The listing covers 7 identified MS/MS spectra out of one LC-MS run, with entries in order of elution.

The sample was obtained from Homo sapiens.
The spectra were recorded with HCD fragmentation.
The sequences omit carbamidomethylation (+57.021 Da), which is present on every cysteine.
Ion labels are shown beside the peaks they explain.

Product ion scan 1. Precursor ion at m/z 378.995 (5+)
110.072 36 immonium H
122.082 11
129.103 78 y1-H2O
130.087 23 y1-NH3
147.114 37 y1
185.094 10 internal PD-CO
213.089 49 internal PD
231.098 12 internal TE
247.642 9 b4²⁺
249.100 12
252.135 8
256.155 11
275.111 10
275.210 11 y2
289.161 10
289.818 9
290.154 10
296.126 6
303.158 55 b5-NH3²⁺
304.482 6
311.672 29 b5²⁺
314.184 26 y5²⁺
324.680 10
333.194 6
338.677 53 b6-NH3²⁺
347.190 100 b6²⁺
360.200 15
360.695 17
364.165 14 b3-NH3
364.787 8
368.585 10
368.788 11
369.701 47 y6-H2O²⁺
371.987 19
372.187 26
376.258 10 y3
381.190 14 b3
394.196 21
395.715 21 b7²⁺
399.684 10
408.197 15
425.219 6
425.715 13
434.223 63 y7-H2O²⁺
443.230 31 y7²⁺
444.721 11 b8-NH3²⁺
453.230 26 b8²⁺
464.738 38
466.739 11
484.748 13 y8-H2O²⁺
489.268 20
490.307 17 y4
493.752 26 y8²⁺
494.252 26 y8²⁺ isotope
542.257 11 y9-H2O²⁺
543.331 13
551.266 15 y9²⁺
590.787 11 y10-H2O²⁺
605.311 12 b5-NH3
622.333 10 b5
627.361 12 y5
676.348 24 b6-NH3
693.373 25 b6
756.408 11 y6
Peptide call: KDHLQAPDTEEHNTKK, 99%
Bonds covered: 13 of 15

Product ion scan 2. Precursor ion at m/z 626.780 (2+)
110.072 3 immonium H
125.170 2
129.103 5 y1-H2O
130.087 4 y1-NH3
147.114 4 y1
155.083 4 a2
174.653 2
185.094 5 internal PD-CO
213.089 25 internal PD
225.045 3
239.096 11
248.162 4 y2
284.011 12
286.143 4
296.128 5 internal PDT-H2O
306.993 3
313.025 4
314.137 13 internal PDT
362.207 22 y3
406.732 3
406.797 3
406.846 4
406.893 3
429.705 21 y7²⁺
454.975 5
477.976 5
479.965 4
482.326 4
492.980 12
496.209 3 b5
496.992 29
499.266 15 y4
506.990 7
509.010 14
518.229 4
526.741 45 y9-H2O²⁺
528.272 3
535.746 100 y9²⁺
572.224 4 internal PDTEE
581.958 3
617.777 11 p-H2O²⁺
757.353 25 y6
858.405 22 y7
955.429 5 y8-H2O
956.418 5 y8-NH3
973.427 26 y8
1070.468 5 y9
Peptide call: [Gln->pyro-Glu]-QAPDTEEHNTK, 99%
Bonds covered: 8 of 10

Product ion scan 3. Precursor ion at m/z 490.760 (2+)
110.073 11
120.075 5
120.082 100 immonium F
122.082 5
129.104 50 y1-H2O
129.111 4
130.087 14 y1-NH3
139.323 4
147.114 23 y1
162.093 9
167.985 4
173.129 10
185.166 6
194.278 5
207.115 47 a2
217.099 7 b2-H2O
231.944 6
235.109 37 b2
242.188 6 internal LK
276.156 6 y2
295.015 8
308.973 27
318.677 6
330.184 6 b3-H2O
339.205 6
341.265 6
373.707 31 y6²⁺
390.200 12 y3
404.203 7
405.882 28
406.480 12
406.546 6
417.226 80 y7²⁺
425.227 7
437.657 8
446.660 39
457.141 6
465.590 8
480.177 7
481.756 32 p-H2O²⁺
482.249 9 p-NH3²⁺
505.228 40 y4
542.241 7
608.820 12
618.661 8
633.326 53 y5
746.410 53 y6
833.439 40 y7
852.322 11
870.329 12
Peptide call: FSLKDNEK, 99%
Bonds covered: 7 of 7

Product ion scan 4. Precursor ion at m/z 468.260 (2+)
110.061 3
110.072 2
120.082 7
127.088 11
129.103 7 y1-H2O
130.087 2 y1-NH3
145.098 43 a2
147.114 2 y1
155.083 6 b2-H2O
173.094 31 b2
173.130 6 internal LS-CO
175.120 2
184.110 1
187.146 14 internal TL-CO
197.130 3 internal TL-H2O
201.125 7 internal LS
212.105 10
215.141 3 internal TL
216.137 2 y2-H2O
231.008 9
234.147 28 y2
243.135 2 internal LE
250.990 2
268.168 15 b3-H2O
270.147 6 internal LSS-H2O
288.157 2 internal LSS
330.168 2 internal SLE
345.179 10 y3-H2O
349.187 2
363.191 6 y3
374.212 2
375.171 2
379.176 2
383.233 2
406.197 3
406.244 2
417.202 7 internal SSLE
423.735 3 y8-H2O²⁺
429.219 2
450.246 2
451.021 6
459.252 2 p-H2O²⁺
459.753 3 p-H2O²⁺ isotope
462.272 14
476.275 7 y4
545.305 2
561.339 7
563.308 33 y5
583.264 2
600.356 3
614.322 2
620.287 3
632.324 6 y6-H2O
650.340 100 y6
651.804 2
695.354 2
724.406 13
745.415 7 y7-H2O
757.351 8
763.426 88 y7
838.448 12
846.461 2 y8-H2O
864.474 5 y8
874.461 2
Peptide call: ATLSSLESK, 99%
Bonds covered: 8 of 8

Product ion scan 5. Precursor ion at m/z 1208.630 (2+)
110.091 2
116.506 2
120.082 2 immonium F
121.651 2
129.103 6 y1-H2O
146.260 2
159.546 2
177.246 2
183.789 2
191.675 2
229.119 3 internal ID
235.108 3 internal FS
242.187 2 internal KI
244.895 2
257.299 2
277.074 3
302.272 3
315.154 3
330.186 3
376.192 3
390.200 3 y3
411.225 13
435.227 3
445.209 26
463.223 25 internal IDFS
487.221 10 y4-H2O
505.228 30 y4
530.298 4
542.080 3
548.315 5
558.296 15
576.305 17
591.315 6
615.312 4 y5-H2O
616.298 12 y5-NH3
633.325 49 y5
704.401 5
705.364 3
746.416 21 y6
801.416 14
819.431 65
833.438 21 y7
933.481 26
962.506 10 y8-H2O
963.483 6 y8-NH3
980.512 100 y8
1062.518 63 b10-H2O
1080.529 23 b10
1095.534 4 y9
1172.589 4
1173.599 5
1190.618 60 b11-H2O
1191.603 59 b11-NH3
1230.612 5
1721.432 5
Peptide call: [Acetyl]-DGKALNVNEPKIDFSLKDNEK, 90%
Bonds covered: 8 of 20

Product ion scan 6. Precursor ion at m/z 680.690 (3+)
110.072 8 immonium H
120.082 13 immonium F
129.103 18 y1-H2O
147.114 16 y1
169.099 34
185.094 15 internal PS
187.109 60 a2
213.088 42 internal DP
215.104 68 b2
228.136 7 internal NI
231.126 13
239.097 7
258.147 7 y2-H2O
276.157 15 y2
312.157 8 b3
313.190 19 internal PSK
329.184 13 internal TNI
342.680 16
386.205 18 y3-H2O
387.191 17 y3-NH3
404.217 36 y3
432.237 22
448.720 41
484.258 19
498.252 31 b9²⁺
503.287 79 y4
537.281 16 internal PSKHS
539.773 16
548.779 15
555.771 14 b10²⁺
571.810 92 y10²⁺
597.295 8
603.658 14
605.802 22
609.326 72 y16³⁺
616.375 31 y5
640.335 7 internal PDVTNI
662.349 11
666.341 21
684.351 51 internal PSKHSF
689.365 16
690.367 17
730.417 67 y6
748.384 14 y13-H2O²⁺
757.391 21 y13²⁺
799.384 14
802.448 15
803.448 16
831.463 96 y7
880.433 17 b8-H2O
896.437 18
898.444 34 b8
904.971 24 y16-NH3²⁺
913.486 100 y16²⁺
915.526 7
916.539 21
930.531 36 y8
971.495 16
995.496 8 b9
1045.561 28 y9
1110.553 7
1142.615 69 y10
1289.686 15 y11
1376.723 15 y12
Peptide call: VDPSKHSFPDVTNIVQEK, 99%
Bonds covered: 15 of 17

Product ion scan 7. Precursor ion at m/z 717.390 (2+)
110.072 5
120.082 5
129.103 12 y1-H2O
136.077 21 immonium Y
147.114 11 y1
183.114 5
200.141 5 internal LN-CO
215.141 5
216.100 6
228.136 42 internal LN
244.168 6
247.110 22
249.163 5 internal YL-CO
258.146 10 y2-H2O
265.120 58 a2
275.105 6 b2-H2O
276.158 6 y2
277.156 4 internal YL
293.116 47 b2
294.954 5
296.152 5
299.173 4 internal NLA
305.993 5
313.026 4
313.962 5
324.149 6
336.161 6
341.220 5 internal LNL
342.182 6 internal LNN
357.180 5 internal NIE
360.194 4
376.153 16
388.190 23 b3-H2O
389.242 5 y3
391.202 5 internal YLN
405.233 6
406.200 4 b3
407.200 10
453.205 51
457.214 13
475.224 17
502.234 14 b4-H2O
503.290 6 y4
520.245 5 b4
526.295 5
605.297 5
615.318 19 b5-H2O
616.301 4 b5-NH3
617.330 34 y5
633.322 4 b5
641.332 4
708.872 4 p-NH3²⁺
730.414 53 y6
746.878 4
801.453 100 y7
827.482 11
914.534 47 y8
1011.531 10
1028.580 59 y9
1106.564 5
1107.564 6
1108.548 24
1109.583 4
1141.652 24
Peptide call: EYLNLALNNIEK, 99%
Bonds covered: 10 of 11